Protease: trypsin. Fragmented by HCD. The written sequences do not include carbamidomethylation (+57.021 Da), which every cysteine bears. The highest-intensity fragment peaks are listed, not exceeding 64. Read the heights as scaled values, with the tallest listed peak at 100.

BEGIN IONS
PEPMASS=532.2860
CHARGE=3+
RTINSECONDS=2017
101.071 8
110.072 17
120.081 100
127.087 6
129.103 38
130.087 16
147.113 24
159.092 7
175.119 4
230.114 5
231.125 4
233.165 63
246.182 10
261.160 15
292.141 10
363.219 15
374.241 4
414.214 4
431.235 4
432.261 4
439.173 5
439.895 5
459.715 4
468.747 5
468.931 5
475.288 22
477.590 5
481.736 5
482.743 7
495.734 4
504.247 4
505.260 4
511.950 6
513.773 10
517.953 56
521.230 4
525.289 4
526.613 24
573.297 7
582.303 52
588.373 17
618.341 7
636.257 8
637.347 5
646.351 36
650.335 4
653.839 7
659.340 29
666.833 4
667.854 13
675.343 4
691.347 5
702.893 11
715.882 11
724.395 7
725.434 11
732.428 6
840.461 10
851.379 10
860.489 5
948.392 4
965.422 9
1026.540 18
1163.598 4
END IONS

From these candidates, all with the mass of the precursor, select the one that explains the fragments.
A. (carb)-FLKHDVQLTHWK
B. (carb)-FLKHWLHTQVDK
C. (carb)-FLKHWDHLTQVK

C, peptide (carb)-FLKHWDHLTQVK.

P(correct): 0.90
Next best: FLK(carb)HWDHLTQVK: 0.10
Annotation for the first candidate:
  147.11 y1
  246.18 y2
  374.24 y3
  475.29 y4
  588.37 y5
  725.43 y6
  363.22 y6 2+
  840.46 y7
  1026.54 y8
  513.77 y8 2+
  1163.60 y9
  582.30 y9 2+
  646.35 y10 2+
  431.24 y10 3+
  702.89 y11 2+
  468.93 y11 3+
  432.26 b3
  504.25 b7 2+
  675.34 b10 2+
  129.10 y1-H2O
  130.09 y1-NH3
  505.26 y8-NH3 2+
  573.30 y9-H2O 2+
  637.35 y10-H2O 2+
  495.73 b7-NH3 2+
  666.83 b10-NH3 2+
  526.61 precursor-NH3 3+
  230.11 int. TQ
  439.17 int. HWD
  101.07 immonium Q
  110.07 immonium H
  120.08 immonium F
  159.09 immonium W